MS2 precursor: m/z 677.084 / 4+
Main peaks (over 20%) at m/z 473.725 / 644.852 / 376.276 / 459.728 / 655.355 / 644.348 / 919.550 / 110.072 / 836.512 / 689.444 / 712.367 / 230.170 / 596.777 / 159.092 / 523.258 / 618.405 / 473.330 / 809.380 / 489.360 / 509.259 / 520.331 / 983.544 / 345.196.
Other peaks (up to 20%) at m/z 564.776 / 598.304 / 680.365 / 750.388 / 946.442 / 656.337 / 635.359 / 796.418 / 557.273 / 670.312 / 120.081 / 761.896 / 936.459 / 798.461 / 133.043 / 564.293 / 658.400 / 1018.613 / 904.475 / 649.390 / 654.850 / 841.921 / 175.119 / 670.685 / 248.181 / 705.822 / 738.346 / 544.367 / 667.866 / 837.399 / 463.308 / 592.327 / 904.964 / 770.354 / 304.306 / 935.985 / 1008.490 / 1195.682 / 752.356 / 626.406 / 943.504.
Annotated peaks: 110.072 imm. H, 133.043 imm. C(cam), 159.092 imm. W, 230.170 tag ion, 376.276 y(1), 463.308 y(2), 520.331 y(3), 598.304 b(9)^2+, 635.359 y(4), 654.850 b(10)^2+, 712.367 b(11)^2+, 750.388 y(5), 761.896 b(12)^2+, 837.399 y(6), 841.921 b(13)^2+
Candidate: [+229.1629]-AQQM[+15.9949]HTGPVLDVC[+57.0215]WSDDGSK[+229.1629] 99%
PTMs: a TMT 6/10/11-plex tag on the N-terminus, oxidation on M4, carbamidomethylation on C13 and a TMT 6/10/11-plex tag on K20 | Theoretical neutral mass: 2704.2991 Da | Share of listed intensity explained: 25% | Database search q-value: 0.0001 | Protein match: mRNA export factor (Rae1, Q3SWS8) | Species: Rattus norvegicus | Precursor neutral mass: 2704.307 Da | Residues whose order the peaks leave open: A1-V9
Likely interfering peptide: [+229.1629]-FSQC[+57.0215]GHVM[+15.9949]FAEIK[+229.1629] (3+, m/z 676.69): 489.360 y(2), 592.327 b(3), 618.405 y(3), 689.444 y(4), 752.356 b(4), 809.380 b(5), 836.512 y(5), 946.442 b(6), 983.544 y(6)

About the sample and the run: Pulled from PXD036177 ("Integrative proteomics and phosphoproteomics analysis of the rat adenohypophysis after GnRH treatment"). The sample was sourced from Rattus norvegicus. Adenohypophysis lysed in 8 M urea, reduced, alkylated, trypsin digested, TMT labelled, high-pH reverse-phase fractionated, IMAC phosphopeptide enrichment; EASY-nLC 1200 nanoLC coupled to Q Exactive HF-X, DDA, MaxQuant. Conditions of this sample: material: adenohypophysis; multiplexed conditions: negative control and GnRH (gonadorelin) treated. The digestion used trypsin. Fragmentation = HCD.